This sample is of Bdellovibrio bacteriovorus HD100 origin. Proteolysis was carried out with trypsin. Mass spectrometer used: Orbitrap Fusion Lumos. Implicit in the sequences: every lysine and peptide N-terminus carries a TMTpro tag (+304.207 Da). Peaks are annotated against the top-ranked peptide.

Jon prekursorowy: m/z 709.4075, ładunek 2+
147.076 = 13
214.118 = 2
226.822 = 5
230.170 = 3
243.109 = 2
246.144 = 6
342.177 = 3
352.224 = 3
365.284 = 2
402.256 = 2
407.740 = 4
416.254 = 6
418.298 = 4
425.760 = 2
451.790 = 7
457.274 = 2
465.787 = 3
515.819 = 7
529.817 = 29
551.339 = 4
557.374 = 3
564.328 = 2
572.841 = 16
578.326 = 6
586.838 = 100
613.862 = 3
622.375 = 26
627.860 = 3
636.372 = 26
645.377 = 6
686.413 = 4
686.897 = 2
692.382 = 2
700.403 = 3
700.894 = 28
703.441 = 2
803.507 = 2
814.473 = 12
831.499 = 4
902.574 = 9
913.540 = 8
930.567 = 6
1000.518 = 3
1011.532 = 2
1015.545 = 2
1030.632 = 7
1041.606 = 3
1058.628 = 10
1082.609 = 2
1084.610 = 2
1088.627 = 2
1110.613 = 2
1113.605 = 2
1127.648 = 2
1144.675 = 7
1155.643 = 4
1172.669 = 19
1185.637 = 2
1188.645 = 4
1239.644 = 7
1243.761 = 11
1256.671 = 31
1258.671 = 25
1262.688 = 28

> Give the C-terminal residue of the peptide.
Q (glutamine).

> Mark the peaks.
m/z 147.076: y1
m/z 214.118: int NV
m/z 243.109: int QN
m/z 246.144: y2
m/z 342.177: y3-H2O
m/z 407.740: b4-NH3(2+)
m/z 416.254: b4(2+)
m/z 418.298: b1
m/z 457.274: b5-NH3(2+)
m/z 465.787: b5(2+)
m/z 529.817: b6(2+)
m/z 557.374: b2-NH3
m/z 578.326: b7-NH3(2+)
m/z 586.838: b7(2+)
m/z 627.860: b8-NH3(2+)
m/z 636.372: b8(2+)
m/z 686.413: b3-NH3
m/z 700.403: p-H2O(2+)
m/z 700.894: p-NH3(2+)
m/z 703.441: b3
m/z 803.507: a4
m/z 814.473: b4-NH3
m/z 831.499: b4
m/z 902.574: a5
m/z 913.540: b5-NH3
m/z 930.567: b5
m/z 1000.518: y8
m/z 1030.632: a6
m/z 1041.606: b6-NH3
m/z 1058.628: b6
m/z 1144.675: a7
m/z 1155.643: b7-NH3
m/z 1172.669: b7

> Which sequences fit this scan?
LREQVQNVQ (99%)